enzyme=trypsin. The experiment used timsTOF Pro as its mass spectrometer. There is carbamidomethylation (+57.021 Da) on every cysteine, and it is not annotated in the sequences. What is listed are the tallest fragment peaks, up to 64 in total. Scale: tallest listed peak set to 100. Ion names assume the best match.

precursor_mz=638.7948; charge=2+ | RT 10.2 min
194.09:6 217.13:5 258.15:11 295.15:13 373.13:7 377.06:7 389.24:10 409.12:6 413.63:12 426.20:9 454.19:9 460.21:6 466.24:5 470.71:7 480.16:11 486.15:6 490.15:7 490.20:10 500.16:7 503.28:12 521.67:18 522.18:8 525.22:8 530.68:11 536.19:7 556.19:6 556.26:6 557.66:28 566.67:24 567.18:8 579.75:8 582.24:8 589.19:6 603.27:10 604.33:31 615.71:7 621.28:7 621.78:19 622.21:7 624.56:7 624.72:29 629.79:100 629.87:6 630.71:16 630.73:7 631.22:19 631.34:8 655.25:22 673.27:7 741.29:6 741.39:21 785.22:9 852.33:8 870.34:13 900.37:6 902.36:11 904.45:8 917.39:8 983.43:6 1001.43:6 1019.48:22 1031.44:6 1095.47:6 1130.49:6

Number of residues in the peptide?
10 residues.

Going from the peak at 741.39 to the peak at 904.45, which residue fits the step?
gap=163.06; residue=tyrosine (Y); residue mass=163.06

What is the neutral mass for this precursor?
1275.575 Da, from (m/z − 1.00728) × 2.

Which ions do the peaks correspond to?
389.24 -> y3, 503.28 -> y4, 604.33 -> y5, 741.39 -> y6, 904.45 -> y7, 1019.48 -> y8, 373.13 -> b3, 536.19 -> b4, 673.27 -> b5, 1001.43 -> b8, 1130.49 -> b9, 258.15 -> y2-H2O, 655.25 -> b5-H2O, 870.34 -> b7-H2O, 983.43 -> b8-H2O, 629.79 -> precursor-H2O^2, 466.24 -> int HTNI

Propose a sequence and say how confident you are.
EQDYHTNIEK (confident)

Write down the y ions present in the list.
y3, y4, y5, y6, y7 and y8.

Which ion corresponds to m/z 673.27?
The ion observed at m/z 673.27 is b5. It represents the first 5 residues (EQDYH), charge 1+.

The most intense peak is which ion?
You are looking at precursor-H2O^2 at m/z 629.79, which corresponds to the whole peptide after loss of water.

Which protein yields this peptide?
Uncharacterized protein (EDS130_LOCUS9991, A0A814A0Y6, Adineta ricciae), residues 408 to 417 (not unique: other genes encoding it, 5).